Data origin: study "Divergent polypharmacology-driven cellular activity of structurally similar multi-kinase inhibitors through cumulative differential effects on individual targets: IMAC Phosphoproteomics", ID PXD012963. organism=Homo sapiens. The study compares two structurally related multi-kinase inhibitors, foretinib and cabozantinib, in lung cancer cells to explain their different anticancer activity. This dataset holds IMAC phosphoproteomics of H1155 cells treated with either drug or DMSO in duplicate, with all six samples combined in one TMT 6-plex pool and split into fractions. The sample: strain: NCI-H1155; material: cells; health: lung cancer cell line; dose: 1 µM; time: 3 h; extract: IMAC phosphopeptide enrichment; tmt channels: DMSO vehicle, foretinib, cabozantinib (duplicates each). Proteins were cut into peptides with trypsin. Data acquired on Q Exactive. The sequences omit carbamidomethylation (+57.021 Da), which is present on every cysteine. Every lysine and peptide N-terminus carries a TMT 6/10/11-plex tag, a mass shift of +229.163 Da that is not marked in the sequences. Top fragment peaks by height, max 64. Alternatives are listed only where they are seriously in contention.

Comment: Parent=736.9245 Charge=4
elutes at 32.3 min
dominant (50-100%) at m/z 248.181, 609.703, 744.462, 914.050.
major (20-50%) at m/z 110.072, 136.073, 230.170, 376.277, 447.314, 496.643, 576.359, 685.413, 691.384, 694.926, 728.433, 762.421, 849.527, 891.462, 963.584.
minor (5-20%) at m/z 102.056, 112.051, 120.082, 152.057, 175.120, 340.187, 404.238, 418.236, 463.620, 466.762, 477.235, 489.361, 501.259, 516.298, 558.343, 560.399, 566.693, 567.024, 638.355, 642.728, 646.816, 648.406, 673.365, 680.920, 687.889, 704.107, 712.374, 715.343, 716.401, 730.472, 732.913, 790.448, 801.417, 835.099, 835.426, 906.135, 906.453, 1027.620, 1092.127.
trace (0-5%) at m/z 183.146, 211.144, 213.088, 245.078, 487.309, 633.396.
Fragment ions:
m/z 376.277: y1 +K
m/z 447.314: y2 +A
m/z 576.359: y3 +E
m/z 691.384: y4 +D
m/z 762.421: y5 +A
m/z 891.462: y6 +E
m/z 418.236: b6 2+
m/z 466.762: b7 2+ +P
m/z 516.298: b8 2+ +V
m/z 694.926: b9 2+ +K
m/z 463.620: b9 3+
m/z 744.462: b10 2+ +V
m/z 496.643: b10 3+
m/z 849.527: b12 2+ +PL
m/z 566.693: b12 3+
m/z 914.050: b13 2+ +E
m/z 609.703: b13 3+
m/z 963.584: b14 2+ +V
m/z 642.728: b14 3+
m/z 1027.620: b15 2+ +Q
m/z 685.413: b15 3+
m/z 1092.127: b16 2+ +E
m/z 728.433: b16 3+
m/z 790.448: b18 3+ +AD
m/z 558.343: y3-H2O
m/z 501.259: y7-H2O 2+
m/z 211.144: int(PL)
m/z 245.078: int(DE)
m/z 340.187: int(PLE)
m/z 102.056: imm(E)
m/z 230.170: tag ion
m/z 567.024: b12 3+ isotope
Peptide matches:
  RAASGYPVKVPLEVQEADEAK (99%)
Modifications: only the fixed ones; Calculated mass: 2943.6638 Da; Precursor mass error: +1.7 ppm; Share of listed intensity explained: 70%; Cleavages seen: 14 of 20; Precursor neutral mass: 2943.669 Da; Residues whose order the peaks leave open: R1-Y6, P11-L12